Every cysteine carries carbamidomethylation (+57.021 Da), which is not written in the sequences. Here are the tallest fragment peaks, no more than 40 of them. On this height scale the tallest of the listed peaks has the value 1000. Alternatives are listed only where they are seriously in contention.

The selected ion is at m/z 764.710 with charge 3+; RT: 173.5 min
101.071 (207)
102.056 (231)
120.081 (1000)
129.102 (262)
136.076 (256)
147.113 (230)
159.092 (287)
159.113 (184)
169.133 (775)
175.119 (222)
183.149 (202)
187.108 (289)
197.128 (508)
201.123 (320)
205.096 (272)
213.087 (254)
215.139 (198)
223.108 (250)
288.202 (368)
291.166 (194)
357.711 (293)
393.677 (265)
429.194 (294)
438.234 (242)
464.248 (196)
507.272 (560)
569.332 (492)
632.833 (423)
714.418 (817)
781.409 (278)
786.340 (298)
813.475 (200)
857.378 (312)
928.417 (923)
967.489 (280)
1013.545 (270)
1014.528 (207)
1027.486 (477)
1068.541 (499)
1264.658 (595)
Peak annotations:
147.113	y1 +K
291.166	y3 +SG
438.234	y4 +F
781.409	y7 +TEI
967.489	y8 +W
1068.541	y9 +T
1264.658	y11 +PV
632.833	y11 2+
197.128	b2 +VP
786.340	b8
857.378	b9 +A
928.417	b10 +A
1027.486	b11 +V
129.102	y1-H2O
187.108	y2-NH3
169.133	a2
201.123	int. VT
101.071	imm. Q
102.056	imm. E
120.081	imm. F
159.092	imm. W
First choice: VPMGSGQEAAVPVTWTEIFSGK picked at isotope +1 - 0.90
PTMs: none
Molecular formula: C103H159N25O32S
Calculated monoisotopic mass: 2290.1304 Da
Bonds covered: 11 of 21
Protein's organism: Homo sapiens

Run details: This one is from Homo sapiens. Recorded for this sample: material: prostate tissue, FFPE radical prostatectomy; method: Super-SILAC spike-in standard, Q Exactive; extract: whole cell protein extract, FASP digest, SAX fractionation. The sample was digested using trypsin. Fragmentation was carried out by HCD.